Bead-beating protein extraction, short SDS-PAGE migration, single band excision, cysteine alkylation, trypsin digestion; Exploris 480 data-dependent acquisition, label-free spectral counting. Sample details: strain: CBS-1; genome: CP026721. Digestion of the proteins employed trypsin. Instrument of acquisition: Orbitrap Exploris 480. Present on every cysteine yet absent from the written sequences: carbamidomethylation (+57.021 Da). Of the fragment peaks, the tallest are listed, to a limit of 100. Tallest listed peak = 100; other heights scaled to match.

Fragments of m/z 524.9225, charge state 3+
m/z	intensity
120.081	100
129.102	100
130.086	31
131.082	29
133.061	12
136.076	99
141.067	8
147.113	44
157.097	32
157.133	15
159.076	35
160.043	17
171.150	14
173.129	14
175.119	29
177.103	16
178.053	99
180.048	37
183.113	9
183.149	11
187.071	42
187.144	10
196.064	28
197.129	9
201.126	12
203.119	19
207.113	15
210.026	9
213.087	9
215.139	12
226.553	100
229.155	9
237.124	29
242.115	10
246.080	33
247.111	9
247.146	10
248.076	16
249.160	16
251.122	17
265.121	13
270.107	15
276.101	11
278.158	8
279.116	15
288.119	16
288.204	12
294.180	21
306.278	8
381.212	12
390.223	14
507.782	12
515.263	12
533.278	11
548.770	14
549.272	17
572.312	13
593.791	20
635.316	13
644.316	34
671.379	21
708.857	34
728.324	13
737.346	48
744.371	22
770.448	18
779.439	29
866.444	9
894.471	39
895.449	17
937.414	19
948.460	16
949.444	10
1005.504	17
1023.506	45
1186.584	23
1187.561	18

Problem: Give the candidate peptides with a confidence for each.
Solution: VGETYEDERISFK (prob. 0.99)

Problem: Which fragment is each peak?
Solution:
m/z 120.081: F immonium
m/z 129.102: a2
m/z 136.076: Y immonium
m/z 737.346: y12^2
m/z 1023.506: y8
m/z 147.113: y1
m/z 894.471: y7
m/z 644.316: y10^2
m/z 157.097: b2
m/z 130.086: y1-17
m/z 779.439: y6
m/z 1186.584: y9
m/z 294.180: y2
m/z 593.791: y9^2
m/z 1005.504: y8-18
m/z 288.119: internal-GET
m/z 270.107: internal-GET-18
m/z 390.223: y6^2
m/z 635.316: y10-18^2
m/z 381.212: y3

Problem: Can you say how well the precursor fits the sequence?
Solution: Referenced to the computed m/z of 524.9229, the error is -0.7 ppm.

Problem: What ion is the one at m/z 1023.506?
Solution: m/z 1023.506 is y8: the last 8 residues (EDERISFK), charge 1+.

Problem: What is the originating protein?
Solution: HlyC/CorC family transporter (CBS1_03100, A0ABX5QQT2), residues 394 to 406.

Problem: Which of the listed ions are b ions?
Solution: b2.